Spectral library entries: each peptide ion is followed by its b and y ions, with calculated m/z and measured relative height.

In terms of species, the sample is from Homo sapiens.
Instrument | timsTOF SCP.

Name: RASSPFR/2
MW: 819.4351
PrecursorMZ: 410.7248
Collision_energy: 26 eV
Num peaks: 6
402.210 100 b4
419.240 8 y3
506.272 63 y4
593.304 43 y5
646.331 50 b6
664.341 57 y6

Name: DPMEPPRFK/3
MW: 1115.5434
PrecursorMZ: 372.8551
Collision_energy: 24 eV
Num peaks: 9
274.171 60 y4²⁺
294.181 53 y2
322.698 100 y5²⁺
450.282 44 y3
501.266 62 y8²⁺
547.335 76 y4
644.388 68 y5
773.430 27 y6
904.471 35 y7

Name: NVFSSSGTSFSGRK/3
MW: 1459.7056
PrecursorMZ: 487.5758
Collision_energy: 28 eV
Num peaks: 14
361.187 36 b3
391.711 38 y7²⁺
420.222 55 y8²⁺
447.267 81 y4
463.738 68 y9²⁺
507.254 100 y10²⁺
550.770 33 y11²⁺
594.336 29 y5
624.304 51 y12²⁺
681.368 40 y6
782.416 39 y7
839.437 29 y8
926.469 43 y9
1013.501 8 y10